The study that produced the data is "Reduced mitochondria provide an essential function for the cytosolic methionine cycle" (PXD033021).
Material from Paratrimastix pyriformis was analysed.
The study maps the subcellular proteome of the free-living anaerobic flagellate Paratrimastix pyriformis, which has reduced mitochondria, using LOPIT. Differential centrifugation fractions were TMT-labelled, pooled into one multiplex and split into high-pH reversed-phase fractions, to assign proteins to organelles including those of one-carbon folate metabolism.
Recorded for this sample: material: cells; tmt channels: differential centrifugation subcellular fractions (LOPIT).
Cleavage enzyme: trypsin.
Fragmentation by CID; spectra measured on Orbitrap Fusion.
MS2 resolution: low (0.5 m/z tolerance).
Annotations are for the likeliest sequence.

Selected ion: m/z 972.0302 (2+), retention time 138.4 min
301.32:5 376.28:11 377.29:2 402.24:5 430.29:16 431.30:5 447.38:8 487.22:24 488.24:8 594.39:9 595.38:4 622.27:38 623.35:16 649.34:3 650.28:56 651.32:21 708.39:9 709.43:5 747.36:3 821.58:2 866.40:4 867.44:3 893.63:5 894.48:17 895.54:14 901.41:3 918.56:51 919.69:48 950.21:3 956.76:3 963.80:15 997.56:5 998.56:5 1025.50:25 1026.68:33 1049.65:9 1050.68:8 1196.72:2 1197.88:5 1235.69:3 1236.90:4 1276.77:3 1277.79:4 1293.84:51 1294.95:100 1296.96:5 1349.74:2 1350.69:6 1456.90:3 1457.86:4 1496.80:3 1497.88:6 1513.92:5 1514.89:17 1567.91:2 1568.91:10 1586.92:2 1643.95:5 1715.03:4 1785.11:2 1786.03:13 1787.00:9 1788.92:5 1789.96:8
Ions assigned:
376.28 → y1 +K(+229.16)
447.38 → y2 +A
594.39 → y3 +F
708.39 → y4 +N
821.58 → y5 +L
918.56 → y6 +P
1049.65 → y7 +M
1196.72 → y8 +F
1293.84 → y9 +P
1456.90 → y10 +Y
1513.92 → y11 +G
301.32 → b1 +(+229.16)-A
430.29 → b2 +E
487.22 → b3 +G
650.28 → b4 +Y
747.36 → b5 +P
894.48 → b6 +F
1025.50 → b7 +M
1235.69 → b9 +PL
1349.74 → b10 +N
1567.91 → b12 +FA
1276.77 → y9-17
402.24 → a2
622.27 → a4
866.40 → a6
997.56 → a7
963.80 → precursor-17^2
377.29 → y1+i
431.30 → b2+i
488.24 → b3+i
595.38 → y3+i
651.32 → b4+i
709.43 → y4+i
Interpretation: (+229.16)-AEGYPFMPLNFAK(+229.16)
Assignment confidence: high
Chemical formula: C87[13C]8H141N17[15N]2O22S; Monoisotopic mass: 1942.0428 Da; Matched intensity: 54%; Bond coverage: 12 of 12; Protein match: V-type proton ATPase subunit a (PAPYR_10425, A0ABQ8U8U1); Residues: 785-797; Organism: Paratrimastix pyriformis; Precursor neutral mass: 1942.046 Da; Order not fixed by the main ion series: none